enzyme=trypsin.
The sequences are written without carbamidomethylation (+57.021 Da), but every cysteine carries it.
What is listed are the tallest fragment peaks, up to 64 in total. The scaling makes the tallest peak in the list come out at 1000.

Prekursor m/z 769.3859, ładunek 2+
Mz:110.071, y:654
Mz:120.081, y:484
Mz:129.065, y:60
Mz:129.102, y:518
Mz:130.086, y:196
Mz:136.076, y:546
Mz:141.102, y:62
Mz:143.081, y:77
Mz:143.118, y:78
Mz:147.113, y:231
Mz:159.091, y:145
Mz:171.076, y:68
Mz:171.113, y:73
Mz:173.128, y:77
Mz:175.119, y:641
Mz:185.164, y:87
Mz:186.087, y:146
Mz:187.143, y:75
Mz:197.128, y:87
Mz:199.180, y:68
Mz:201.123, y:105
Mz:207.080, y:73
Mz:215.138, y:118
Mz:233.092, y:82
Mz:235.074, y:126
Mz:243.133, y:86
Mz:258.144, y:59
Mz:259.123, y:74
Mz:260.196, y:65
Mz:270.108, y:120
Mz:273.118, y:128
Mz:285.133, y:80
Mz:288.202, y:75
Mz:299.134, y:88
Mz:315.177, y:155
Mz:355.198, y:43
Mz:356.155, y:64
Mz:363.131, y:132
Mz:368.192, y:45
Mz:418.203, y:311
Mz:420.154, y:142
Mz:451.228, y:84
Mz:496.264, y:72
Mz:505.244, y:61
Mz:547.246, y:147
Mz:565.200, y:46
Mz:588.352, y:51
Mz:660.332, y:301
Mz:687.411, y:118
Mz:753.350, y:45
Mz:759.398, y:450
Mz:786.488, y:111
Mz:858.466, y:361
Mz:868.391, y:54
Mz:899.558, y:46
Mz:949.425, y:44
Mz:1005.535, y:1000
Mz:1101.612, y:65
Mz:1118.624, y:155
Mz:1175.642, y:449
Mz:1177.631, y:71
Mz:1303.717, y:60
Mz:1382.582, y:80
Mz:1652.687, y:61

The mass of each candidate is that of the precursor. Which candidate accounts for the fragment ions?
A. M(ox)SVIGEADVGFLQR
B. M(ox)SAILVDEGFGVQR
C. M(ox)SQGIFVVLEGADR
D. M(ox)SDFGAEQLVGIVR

Answer: C, M(ox)SQGIFVVLEGADR. Ion types: b and y; matched: 3 for A, 3 for B, 12 for C and 3 for D.

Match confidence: 0.99
Identified fragments:
175.119  y1
418.203  y4
547.246  y5
660.332  y6
759.398  y7
858.466  y8
1005.535  y9
1118.624  y10
1175.642  y11
235.074  b2
363.131  b3
420.154  b4
273.118  y2-NH3
171.076  b2-CH4SO
299.134  b3-CH4SO
356.155  b4-CH4SO
207.080  a2
129.065  internal GA
143.118  internal GI-CO
171.113  internal GI
186.087  internal QG
215.138  internal LE-CO
243.133  internal LE
120.081  F immonium